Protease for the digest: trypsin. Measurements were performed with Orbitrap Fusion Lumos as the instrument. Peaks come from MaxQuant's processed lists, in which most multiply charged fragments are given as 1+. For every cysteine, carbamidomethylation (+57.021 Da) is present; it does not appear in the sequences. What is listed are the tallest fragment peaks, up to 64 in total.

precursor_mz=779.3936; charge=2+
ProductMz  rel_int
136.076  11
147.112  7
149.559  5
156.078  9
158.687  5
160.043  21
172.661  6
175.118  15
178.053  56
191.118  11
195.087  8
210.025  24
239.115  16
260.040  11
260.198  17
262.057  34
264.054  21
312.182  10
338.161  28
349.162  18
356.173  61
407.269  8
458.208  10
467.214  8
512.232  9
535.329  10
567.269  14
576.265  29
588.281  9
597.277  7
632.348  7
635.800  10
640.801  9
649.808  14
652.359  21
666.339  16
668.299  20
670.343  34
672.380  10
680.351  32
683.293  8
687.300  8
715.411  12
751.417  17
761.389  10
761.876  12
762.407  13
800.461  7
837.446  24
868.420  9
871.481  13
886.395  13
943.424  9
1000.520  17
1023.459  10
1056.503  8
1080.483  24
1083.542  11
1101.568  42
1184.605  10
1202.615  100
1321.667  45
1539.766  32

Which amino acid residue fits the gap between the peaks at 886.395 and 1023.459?
Measured gap 137.064 versus residue mass 137.059: a match to histidine (H).

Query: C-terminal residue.
Residue: lysine (K).

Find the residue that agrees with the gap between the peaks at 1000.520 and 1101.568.
gap=101.048; residue=threonine (T); residue mass=101.048

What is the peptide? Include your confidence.
#1 AFHTTEAQHQFLK (0.99)

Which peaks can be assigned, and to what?
mz,ion
147.112,y1
191.118,a2
239.115,int HT
260.198,y2
338.161,b3-18
356.173,b3
407.269,y3
512.232,b9^2+
535.329,y4
567.269,b10-18^2+
576.265,b10^2+
640.801,b11-18^2+
649.808,b11^2+
670.343,y11^2+
672.380,y5
687.300,b6
871.481,y7
886.395,b8
1000.520,y8
1023.459,b9
1083.542,y9-18
1101.568,y9
1184.605,y10-18
1202.615,y10
1321.667,y11-18

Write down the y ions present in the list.
y1, y2, y3, y4, y5, y7, y8, y9, y10 and y11.

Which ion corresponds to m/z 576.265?
The ion at m/z 576.265 is b10^2+, corresponding to the first 10 residues (AFHTTEAQHQ), charge 2+.